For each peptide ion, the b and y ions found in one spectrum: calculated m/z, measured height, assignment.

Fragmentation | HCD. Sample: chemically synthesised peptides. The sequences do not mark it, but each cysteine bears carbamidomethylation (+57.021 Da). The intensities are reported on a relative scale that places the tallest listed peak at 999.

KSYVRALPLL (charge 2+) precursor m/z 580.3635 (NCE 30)
(514.816, 999) [b9²⁺],
(1031.625, 999) [y9],
(818.488, 949) [b7],
(458.274, 919) [b8²⁺],
(342.239, 669) [y3],
(944.593, 430) [y8],
(409.748, 240) [b7²⁺],
(1028.625, 200) [b9],
(132.102, 150) [y1],
(781.529, 130) [y7],
(682.461, 80) [y6],
(216.134, 70) [b2],
(245.186, 70) [y2],
(705.404, 60) [b6],
(634.367, 40) [b5],
(455.323, 30) [y4],
(379.198, 20) [b3],
(317.687, 10) [b5²⁺],
(478.266, 10) [b4],
(915.541, 10) [b8]

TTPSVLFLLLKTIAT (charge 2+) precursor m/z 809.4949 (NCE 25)
(708.447, 999) [y13²⁺],
(749.966, 380) [b14²⁺],
(646.413, 360) [y6],
(533.329, 340) [y5],
(203.103, 330) [b2],
(872.582, 280) [y8],
(759.497, 250) [y7],
(191.103, 240) [y2],
(1019.650, 230) [y9],
(1132.734, 220) [y10],
(1314.803, 180) [b12],
(657.905, 170) [b12²⁺],
(607.381, 160) [b11²⁺],
(1213.755, 140) [b11],
(972.576, 120) [b9],
(1415.887, 120) [y13],
(405.234, 110) [y4],
(120.066, 90) [y1],
(746.408, 80) [b7],
(486.256, 70) [b5],
(859.492, 70) [b8],
(714.447, 60) [b13²⁺],
(1427.887, 60) [b13]

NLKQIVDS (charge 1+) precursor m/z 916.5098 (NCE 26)
(597.372, 999) [b5],
(811.467, 769) [b7],
(696.440, 759) [b6],
(484.288, 719) [b4],
(689.383, 380) [y6],
(561.288, 290) [y5],
(228.134, 200) [b2],
(356.229, 160) [b3],
(802.467, 110) [y7]

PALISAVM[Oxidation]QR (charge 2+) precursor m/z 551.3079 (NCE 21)
(707.350, 999) [y6],
(282.181, 569) [b3],
(820.435, 420) [y7],
(395.265, 400) [b4],
(169.097, 310) [b2],
(933.519, 310) [y8],
(620.318, 220) [y5],
(549.281, 170) [y4],
(482.297, 110) [b5],
(450.213, 90) [y3],
(553.334, 80) [b6],
(1004.556, 70) [y9],
(652.403, 60) [b7],
(467.263, 50) [y8²⁺],
(303.178, 40) [y2],
(175.119, 20) [y1],
(502.781, 10) [y9²⁺],
(799.438, 10) [b8]

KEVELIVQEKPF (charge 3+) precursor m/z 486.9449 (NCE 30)
(599.340, 999) [b5],
(712.424, 679) [b6],
(263.139, 539) [y2],
(648.335, 340) [y5],
(747.404, 260) [y6],
(520.277, 230) [y4],
(258.145, 190) [b2],
(486.256, 190) [b4],
(391.234, 180) [y3],
(374.205, 150) [y6²⁺],
(166.086, 130) [y1],
(357.213, 60) [b3],
(811.492, 60) [b7],
(324.671, 50) [y5²⁺],
(601.345, 30) [y10²⁺]

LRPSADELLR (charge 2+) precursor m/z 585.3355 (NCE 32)
(900.479, 999) [y8],
(175.119, 444) [y1],
(530.330, 444) [y4],
(270.192, 333) [b2],
(640.341, 333) [b6],
(450.743, 222) [y8²⁺],
(769.384, 222) [b7],
(882.468, 222) [b8],
(995.552, 222) [b9]

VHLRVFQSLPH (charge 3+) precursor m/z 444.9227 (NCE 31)
(156.077, 999) [y1],
(253.130, 719) [y2],
(548.817, 451) [y9²⁺],
(237.135, 311) [b2],
(484.277, 161) [b8²⁺],
(617.346, 118) [y10²⁺],
(440.761, 86) [b7²⁺],
(492.275, 75) [y8²⁺],
(453.246, 54) [y4],
(253.664, 43) [b4²⁺],
(366.214, 32) [y3],
(540.819, 32) [b9²⁺],
(752.457, 32) [b6],
(967.547, 32) [b8],
(303.198, 21) [b5²⁺],
(350.219, 21) [b3],
(376.732, 21) [b6²⁺],
(506.320, 21) [b4],
(605.388, 21) [b5],
(1080.631, 21) [b9],
(581.304, 11) [y5],
(728.373, 11) [y6],
(880.515, 11) [b7]

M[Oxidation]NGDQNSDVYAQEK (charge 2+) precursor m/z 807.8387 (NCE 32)
(638.314, 999) [y5],
(475.251, 869) [y4],
(1053.485, 779) [y9],
(262.086, 509) [b2],
(939.442, 490) [y8],
(737.383, 390) [y6],
(852.410, 380) [y7],
(404.214, 330) [y3],
(276.155, 300) [y2],
(434.134, 290) [b4],
(1353.592, 260) [y12],
(1181.543, 230) [y10],
(147.113, 170) [y1],
(1296.570, 130) [y11]

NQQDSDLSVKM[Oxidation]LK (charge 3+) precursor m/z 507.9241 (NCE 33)
(576.302, 999) [y10²⁺],
(417.760, 809) [y7²⁺],
(518.789, 569) [y9²⁺],
(721.428, 470) [y6],
(243.109, 440) [b2],
(147.113, 370) [y1],
(535.327, 350) [y4],
(361.217, 320) [y6²⁺],
(640.332, 290) [y11²⁺],
(407.232, 280) [y3],
(634.396, 210) [y5],
(475.273, 190) [y8²⁺],
(260.197, 130) [y2],
(834.512, 100) [y7],
(317.701, 90) [y5²⁺],
(371.167, 60) [b3],
(1036.571, 60) [y9],
(949.539, 40) [y8],
(268.167, 30) [y4²⁺],
(486.194, 30) [b4],
(558.270, 30) [b10²⁺],
(688.253, 30) [b6],
(1151.598, 30) [y10]

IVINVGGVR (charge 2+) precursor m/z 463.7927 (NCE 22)
(714.426, 999) [y7],
(213.160, 719) [b2],
(601.342, 370) [y6],
(388.230, 310) [y4],
(357.716, 200) [y7²⁺],
(487.299, 130) [y5],
(813.494, 80) [y8],
(326.244, 70) [b3],
(440.287, 50) [b4],
(539.355, 40) [b5],
(331.209, 30) [y3],
(407.251, 30) [y8²⁺],
(175.119, 10) [y1]

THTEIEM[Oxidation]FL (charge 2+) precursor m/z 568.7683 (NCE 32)
(711.331, 999) [b6],
(858.366, 769) [b7],
(582.288, 619) [b5],
(279.170, 599) [y2],
(469.204, 529) [b4],
(239.114, 509) [b2],
(132.102, 270) [y1],
(340.162, 160) [b3],
(429.687, 120) [b7²⁺],
(1005.435, 120) [b8],
(356.169, 100) [b6²⁺],
(426.206, 70) [y3]

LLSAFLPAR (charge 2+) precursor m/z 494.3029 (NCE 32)
(761.430, 999) [y7],
(603.361, 250) [y5],
(227.175, 190) [b2],
(343.209, 170) [y3],
(674.398, 150) [y6],
(456.293, 120) [y4],
(874.515, 70) [y8],
(175.119, 40) [y1],
(314.207, 40) [b3]

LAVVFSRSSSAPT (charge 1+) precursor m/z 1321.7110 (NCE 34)
(284.197, 999) [b3],
(773.467, 749) [b7],
(383.265, 549) [b4],
(1105.600, 450) [b11],
(1034.563, 360) [b10],
(1202.653, 290) [b12],
(185.128, 280) [b2],
(217.118, 200) [y2],
(530.334, 200) [b5],
(939.453, 180) [y9],
(860.499, 160) [b8],
(947.531, 160) [b9],
(792.385, 150) [y8],
(705.353, 130) [y7],
(617.366, 110) [b6]